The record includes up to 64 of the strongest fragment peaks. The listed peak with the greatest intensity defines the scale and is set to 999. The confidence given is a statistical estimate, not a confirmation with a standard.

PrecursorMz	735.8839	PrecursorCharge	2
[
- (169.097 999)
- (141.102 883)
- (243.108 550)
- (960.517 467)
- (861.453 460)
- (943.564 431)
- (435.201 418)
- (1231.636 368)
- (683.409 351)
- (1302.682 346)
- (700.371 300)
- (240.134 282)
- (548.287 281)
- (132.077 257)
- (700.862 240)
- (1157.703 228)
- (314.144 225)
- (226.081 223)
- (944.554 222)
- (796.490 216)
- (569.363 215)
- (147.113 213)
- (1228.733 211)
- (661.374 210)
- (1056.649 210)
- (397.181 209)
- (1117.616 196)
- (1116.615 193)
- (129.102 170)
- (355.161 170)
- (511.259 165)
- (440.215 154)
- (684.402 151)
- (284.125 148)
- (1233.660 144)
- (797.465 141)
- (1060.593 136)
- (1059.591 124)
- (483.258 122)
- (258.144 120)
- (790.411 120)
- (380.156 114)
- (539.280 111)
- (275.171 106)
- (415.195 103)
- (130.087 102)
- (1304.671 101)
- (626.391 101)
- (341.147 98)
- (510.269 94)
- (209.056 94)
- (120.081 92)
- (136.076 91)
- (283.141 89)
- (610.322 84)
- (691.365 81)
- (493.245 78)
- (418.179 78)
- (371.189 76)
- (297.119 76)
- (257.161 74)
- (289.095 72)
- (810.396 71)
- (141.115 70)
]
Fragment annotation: y1 +K at 147.113 | y2 +Q at 275.171 | y3 +C(+57.02) at 435.201 | y4 +L at 548.287 | y5 +I at 661.374 | y6 +E at 790.411 | y7 +A at 861.453 | y8 +V at 960.517 | y9 +V at 1059.591 | y10 +G at 1116.615 | y11 +N(+0.98) at 1231.636 | y12 +A at 1302.682 | y13++ +P at 700.371 | b2 +AP at 169.097 | b3 +A at 240.134 | b4 +N(+0.98) at 355.161 | b6 +GV at 511.259 | b7 +V at 610.322 | b9 +AE at 810.396 | y1-H2O at 129.102 | y1-NH3 at 130.087 | y2-H2O at 257.161 | y2-NH3 at 258.144 | y3-NH3 at 418.179 | y13-H2O++ at 691.365 | b6-H2O at 493.245 | a2 at 141.102 | a6 at 483.258 | int PAN(+0.98) at 284.125 | int C(+57.02)Q at 289.095 | int PAN(+0.98)G at 341.147 | int PAN(+0.98)GV at 440.215 | int PAN(+0.98)GVV at 539.280 | y9 isotope at 1060.593 | y10 isotope at 1117.616
Likeliest peptide: APAN(+0.98)GVVAEILC(+57.02)QK, 0.99
PTMs: deamidation on N4 and carbamidomethylation on C12; Formula: C63H107N17O21S; Mass error: -1.1 ppm; Backbone bonds with an ion: 13 of 13; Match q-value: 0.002; Taxon: Legionella pneumophila; Neutral mass: 1469.753 Da

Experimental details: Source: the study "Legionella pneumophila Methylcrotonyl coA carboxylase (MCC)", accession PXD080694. Species listed for the study: Legionella pneumophila subsp. pneumophila and Legionella pneumophila subsp. pneumophila str. Philadelphia 1. The sample: strain: Philadelphia 1 (ATCC 33152); extract: StrepXT affinity purification, SDS-PAGE gel band. Peptides were produced with trypsin as the protease. The mass spectrometer used for acquisition was Orbitrap Exploris 240.